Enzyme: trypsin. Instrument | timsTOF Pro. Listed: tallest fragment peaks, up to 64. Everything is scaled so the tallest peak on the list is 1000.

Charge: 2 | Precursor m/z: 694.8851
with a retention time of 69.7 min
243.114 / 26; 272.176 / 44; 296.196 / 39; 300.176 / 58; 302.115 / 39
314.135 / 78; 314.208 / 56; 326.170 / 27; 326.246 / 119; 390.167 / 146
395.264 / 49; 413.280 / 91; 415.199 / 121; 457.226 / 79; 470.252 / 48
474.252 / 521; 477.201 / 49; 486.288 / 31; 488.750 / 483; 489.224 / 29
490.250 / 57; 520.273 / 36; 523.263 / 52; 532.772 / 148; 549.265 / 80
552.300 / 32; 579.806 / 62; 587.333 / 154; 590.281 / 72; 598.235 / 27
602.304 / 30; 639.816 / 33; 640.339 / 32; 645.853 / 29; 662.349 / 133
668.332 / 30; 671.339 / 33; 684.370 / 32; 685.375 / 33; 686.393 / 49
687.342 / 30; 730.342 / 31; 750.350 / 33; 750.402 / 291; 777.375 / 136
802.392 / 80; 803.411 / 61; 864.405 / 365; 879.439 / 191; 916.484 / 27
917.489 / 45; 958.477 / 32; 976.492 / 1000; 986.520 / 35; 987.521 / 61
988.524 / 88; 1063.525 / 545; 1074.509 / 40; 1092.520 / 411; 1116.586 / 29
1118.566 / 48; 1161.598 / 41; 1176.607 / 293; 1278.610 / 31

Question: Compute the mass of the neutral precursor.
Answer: Using (m/z − 1.00728) × 2, the mass is 1387.756 Da.

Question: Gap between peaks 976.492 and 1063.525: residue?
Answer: The gap comes to 87.033. The residue that fits is serine (S), residue mass 87.032.

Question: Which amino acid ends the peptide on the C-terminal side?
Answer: Arginine, written R.

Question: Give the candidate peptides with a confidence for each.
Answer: VLLSPEYLPAMR (0.99)

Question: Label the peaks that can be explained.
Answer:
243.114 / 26 ?; 272.176 / 44 ?; 296.196 / 39 int(LLS-H2O); 300.176 / 58 ?; 302.115 / 39 ?
314.135 / 78 int(SPE); 314.208 / 56 int(LLS); 326.170 / 27 ?; 326.246 / 119 b3; 390.167 / 146 int(PEY)
395.264 / 49 b4-H2O; 413.280 / 91 b4; 415.199 / 121 ?; 457.226 / 79 y4-NH3; 470.252 / 48 ?
474.252 / 521 y4; 477.201 / 49 int(SPEY); 486.288 / 31 ?; 488.750 / 483 y8 2+; 489.224 / 29 ?
490.250 / 57 ?; 520.273 / 36 ?; 523.263 / 52 y9-H2O 2+; 532.772 / 148 ?; 549.265 / 80 ?
552.300 / 32 ?; 579.806 / 62 y10-H2O 2+; 587.333 / 154 y5; 590.281 / 72 ?; 598.235 / 27 ?
602.304 / 30 ?; 639.816 / 33 ?; 640.339 / 32 ?; 645.853 / 29 ?; 662.349 / 133 ?
668.332 / 30 ?; 671.339 / 33 int(PEYLPA); 684.370 / 32 ?; 685.375 / 33 ?; 686.393 / 49 ?
687.342 / 30 ?; 730.342 / 31 ?; 750.350 / 33 ?; 750.402 / 291 y6; 777.375 / 136 ?
802.392 / 80 ?; 803.411 / 61 ?; 864.405 / 365 ?; 879.439 / 191 y7; 916.484 / 27 ?
917.489 / 45 ?; 958.477 / 32 y8-H2O; 976.492 / 1000 y8; 986.520 / 35 ?; 987.521 / 61 ?
988.524 / 88 ?; 1063.525 / 545 y9; 1074.509 / 40 ?; 1092.520 / 411 ?; 1116.586 / 29 ?
1118.566 / 48 ?; 1161.598 / 41 ?; 1176.607 / 293 y10; 1278.610 / 31 ?